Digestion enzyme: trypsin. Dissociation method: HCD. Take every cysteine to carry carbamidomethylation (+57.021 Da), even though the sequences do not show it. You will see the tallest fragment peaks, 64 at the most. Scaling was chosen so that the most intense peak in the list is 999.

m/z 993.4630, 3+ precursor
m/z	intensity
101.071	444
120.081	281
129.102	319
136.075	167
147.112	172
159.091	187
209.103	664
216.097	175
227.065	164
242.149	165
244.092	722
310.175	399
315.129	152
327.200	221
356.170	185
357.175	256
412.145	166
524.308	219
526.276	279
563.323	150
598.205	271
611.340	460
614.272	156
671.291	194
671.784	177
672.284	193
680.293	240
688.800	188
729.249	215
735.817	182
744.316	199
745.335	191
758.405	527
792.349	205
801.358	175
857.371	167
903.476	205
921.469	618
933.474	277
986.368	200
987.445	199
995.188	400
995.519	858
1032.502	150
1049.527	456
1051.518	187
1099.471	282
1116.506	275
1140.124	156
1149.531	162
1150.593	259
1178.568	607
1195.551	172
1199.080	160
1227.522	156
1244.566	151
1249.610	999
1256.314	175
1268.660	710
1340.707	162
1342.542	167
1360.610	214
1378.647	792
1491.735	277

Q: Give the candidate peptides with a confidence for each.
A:
1. QDADGQMKELQDQLEAEQYFSTLYK [secure, 99%]

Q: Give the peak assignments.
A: a1 101.071, imm F 120.081, y1-H2O 129.102, imm Y 136.075, y1 147.112, a2 216.097, b2-NH3 227.065, internal-LQ 242.149, b2 244.092, y2 310.175, b3 315.129, internal-LQD 357.175, b4-H2O 412.145, y4 524.308, b6-NH3 598.205, y5 611.340, b11-NH3++ 614.272, b12-H2O++ 671.291, b12-NH3++ 671.784, b12-NH3++ 13C 672.284, b12++ 680.293, b7-NH3 729.249, b13-NH3++ 735.817, b13++ 744.316, y6 758.405, b14-NH3++ 792.349, y7 921.469, y8-NH3 1032.502, y8 1049.527, b10-NH3 1099.471, b10 1116.506, y9 1178.568, b11-NH3 1227.522, b11 1244.566, y10 1249.610, b12-NH3 1342.542, y11 1378.647, y12 1491.735

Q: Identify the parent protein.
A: Rho-associated protein kinase 2 (ROCK2, O75116), residues 853 to 877.

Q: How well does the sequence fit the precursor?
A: That is an error of +0.7 ppm, since the calculated m/z is 993.4623.

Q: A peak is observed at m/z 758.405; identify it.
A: m/z 758.405 is assigned as y6, that is, the last 6 residues (FSTLYK), charge 1+.